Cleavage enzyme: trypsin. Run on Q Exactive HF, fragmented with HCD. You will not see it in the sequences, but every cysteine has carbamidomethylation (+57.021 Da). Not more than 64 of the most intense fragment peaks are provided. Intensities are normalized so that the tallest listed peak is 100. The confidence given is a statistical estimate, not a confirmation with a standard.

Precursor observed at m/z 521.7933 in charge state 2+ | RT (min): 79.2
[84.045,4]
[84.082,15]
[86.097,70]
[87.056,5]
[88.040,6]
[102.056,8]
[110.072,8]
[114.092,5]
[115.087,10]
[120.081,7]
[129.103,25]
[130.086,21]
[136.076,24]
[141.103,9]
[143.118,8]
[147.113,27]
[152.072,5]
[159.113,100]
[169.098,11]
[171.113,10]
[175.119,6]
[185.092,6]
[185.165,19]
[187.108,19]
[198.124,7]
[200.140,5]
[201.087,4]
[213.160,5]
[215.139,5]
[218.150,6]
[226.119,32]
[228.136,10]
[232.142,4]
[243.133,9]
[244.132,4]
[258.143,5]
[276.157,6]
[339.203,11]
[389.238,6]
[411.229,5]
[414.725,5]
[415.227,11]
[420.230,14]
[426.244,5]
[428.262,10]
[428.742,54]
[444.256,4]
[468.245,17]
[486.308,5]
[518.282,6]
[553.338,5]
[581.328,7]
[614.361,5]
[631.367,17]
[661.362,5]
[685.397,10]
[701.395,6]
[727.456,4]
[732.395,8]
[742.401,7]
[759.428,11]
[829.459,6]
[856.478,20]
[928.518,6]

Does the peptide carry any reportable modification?
Negative.

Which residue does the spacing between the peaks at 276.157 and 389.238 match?
A difference of 113.081 is observed; it matches leucine or isoleucine (L/I), residue mass 113.084.

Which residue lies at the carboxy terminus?
K, that is, lysine.

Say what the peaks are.
y1+ +K = 147.113, y2+ +E = 276.157, y3+ +L = 389.238, y4+ +E = 518.282, y5+ +L = 631.367, y6+ +Q = 759.428, y7+ +P = 856.478, y7++ = 428.742, b2+ +SV = 187.108, y1-H2O+ = 129.103, y1-NH3+ = 130.086, y2-H2O+ = 258.143, y6-NH3+ = 742.401, y7-NH3++ = 420.230, b2-H2O+ = 169.098, a2+ = 159.113, internal-PQ-CO = 198.124, internal-LE-CO = 215.139, internal-PQ = 226.119, internal-LE = 243.133, internal-PQL = 339.203, internal-PQLE = 468.245, internal-PQLEL = 581.328, Imm-E-H2O = 84.045, Imm-K-NH3 = 84.082, Imm-L/I = 86.097, Imm-E = 102.056

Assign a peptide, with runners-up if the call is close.
SVPQLELEK
Confidence in the match: 0.99

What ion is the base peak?
m/z: 159.113 | Ion: a2+ | Description: the first 2 residues (SV), charge 1+, minus CO

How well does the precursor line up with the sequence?
That is an error of +1.4 ppm, since the calculated m/z is 521.7926.

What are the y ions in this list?
y1, y2, y3, y4, y5, y6 and y7.

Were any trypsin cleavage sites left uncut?
Zero.